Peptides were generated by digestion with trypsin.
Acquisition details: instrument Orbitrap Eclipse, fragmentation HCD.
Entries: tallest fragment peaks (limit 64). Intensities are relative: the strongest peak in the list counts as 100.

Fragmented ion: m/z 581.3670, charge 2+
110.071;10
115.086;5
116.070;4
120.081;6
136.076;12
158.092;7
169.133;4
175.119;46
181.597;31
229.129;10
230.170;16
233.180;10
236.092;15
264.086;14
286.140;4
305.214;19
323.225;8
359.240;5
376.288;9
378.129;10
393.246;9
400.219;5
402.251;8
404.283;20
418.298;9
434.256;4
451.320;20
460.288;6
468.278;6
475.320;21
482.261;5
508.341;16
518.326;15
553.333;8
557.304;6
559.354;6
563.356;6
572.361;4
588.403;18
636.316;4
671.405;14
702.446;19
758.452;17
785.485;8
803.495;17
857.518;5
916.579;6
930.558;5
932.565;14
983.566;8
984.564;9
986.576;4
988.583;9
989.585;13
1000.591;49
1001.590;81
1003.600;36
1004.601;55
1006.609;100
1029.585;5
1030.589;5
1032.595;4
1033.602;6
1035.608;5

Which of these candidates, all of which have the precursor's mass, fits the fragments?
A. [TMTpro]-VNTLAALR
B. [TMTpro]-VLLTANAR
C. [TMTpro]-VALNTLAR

C fits best.

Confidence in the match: 0.99
Fragment annotation: y1 at 175.119, b2 at 475.320, b1 at 404.283, whole tag at 305.214, b4 at 702.446, b3 at 588.403, b5 at 803.495, y7 at 758.452, y2-NH3 at 229.129, a1 at 376.288, b5-H2O at 785.485, y1-NH3 at 158.092, y5-NH3 at 557.304, b6 at 916.579, y4 at 460.288, y3 at 359.240, int(ALNT) at 400.219, parent-H2O++ at 572.361